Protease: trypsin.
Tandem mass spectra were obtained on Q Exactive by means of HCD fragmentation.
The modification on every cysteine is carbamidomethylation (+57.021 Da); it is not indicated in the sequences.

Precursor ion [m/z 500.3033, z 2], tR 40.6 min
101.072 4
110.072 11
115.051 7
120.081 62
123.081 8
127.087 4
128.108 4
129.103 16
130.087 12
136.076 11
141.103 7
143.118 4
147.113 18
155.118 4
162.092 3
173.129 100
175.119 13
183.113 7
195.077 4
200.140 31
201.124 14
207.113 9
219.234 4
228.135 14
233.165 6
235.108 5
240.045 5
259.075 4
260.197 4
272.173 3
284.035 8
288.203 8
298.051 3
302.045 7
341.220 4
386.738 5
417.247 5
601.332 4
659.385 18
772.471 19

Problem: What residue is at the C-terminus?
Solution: Arginine, i.e. R.

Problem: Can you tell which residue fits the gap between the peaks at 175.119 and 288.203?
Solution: The distance between the peaks is 113.084, which fits the residue mass of leucine or isoleucine (L/I), 113.084.

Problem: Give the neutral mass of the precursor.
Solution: First m/z − 1.00728, then × 2: 998.592 Da.

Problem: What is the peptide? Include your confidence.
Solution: NLIK(gg)ELR, almost certain, 99%

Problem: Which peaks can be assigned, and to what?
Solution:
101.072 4 none
110.072 11 none
115.051 7 none
120.081 62 none
123.081 8 none
127.087 4 none
128.108 4 none
129.103 16 none
130.087 12 none
136.076 11 none
141.103 7 none
143.118 4 none
147.113 18 none
155.118 4 none
162.092 3 none
173.129 100 none
175.119 13 y1
183.113 7 none
195.077 4 none
200.140 31 a2
201.124 14 none
207.113 9 none
219.234 4 none
228.135 14 b2
233.165 6 none
235.108 5 none
240.045 5 none
259.075 4 none
260.197 4 none
272.173 3 none
284.035 8 none
288.203 8 y2
298.051 3 none
302.045 7 none
341.220 4 b3
386.738 5 y5++
417.247 5 y3
601.332 4 none
659.385 18 y4
772.471 19 y5

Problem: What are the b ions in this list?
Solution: b2 and b3.